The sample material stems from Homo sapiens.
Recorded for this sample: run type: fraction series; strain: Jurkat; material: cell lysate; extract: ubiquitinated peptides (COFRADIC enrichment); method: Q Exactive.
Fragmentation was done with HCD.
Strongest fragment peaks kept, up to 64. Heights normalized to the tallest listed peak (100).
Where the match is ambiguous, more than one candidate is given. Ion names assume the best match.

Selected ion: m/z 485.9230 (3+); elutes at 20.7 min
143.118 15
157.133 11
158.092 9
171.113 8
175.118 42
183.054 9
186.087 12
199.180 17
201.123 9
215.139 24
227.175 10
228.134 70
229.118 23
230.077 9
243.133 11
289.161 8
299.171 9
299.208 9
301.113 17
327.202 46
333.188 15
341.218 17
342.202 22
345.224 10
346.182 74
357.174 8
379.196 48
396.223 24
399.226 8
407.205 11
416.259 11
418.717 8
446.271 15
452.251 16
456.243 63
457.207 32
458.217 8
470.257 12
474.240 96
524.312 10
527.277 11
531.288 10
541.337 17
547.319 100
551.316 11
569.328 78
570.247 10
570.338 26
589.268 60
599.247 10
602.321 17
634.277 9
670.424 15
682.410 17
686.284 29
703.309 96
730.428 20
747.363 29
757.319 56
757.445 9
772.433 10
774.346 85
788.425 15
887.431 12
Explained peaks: {"474.240": "y(4)", "703.309": "y(6)", "774.346": "y(7)", "569.328": "b(5)", "346.182": "y(3)", "228.134": "b(2)", "456.243": "b(4)", "589.268": "y(5)", "757.319": "y(7)-NH3", "327.202": "b(3)", "175.118": "y(1)", "686.284": "y(6)-NH3", "215.139": "internal EI-CO", "229.118": "internal VE", "342.202": "internal VEI", "541.337": "a(5)", "682.410": "b(6)", "301.113": "internal AND", "199.180": "internal II-CO", "887.431": "y(8)", "186.087": "internal AN", "551.316": "b(5)-H2O", "243.133": "internal EI", "227.175": "internal II", "201.123": "internal VE-CO", "230.077": "internal ND", "299.171": "internal IAN", "299.208": "a(3)", "158.092": "y(1)-NH3", "289.161": "y(2)"}
Sequence: [Acetyl]-GKVEIIANDQGNR
Match confidence: 99%
Molecular formula: C60H102N20O22 | Theoretical neutral mass: 1454.7478 Da | Error: -0.4 ppm | Intensity explained: 64% | Backbone bonds with an ion: 11 of 12 | Order not fixed by the main ion series: G1-K2